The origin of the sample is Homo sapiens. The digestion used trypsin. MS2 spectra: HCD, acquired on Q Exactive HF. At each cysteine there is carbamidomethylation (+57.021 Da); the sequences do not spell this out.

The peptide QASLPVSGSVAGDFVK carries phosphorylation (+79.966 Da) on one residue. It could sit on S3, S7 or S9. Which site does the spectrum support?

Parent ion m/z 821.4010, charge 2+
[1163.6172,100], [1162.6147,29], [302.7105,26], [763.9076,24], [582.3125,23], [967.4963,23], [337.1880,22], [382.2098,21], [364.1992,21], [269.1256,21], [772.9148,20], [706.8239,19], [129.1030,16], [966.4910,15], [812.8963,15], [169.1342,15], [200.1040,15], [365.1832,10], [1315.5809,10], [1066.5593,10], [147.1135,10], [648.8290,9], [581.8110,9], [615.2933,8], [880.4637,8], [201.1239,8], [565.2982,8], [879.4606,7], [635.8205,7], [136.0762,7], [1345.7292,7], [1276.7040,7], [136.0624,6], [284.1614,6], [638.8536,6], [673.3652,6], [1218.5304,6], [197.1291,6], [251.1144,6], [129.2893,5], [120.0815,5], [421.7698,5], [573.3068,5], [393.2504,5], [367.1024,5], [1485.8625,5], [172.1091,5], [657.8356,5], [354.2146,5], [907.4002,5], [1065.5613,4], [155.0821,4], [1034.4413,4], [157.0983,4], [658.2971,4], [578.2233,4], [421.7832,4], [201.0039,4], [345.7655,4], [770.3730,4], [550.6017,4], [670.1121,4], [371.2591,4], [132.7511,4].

Checked against y(12)^2+ at 581.8110, y(10) at 966.4910 and y(12) at 1162.6147: S3 fits, no fit for S7. ion(s): y(12)^2+ at 581.8110, y(10) at 966.4910 and y(12) at 1162.6147 | fits: S3 | does not fit: S9. It sits on S3: QAS[+79.9663]LPVSGSVAGDFVK.

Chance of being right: 0.99
Labelled peaks:
1162.6147 → y(12)
382.2098 → b(4)-H3PO4
269.1256 → b(3)-H3PO4
129.1030 → y(1)-H2O
966.4910 → y(10)
200.1040 → b(2)
147.1135 → y(1)
581.8110 → y(12)^2+
880.4637 → y(9) isotope
565.2982 → y(5)
879.4606 → y(9)
284.1614 → internal PVS
120.0815 → F immonium
393.2504 → y(3)
367.1024 → b(3)
172.1091 → a(2)
907.4002 → b(9)
1065.5613 → y(11)
658.2971 → b(6)-H2O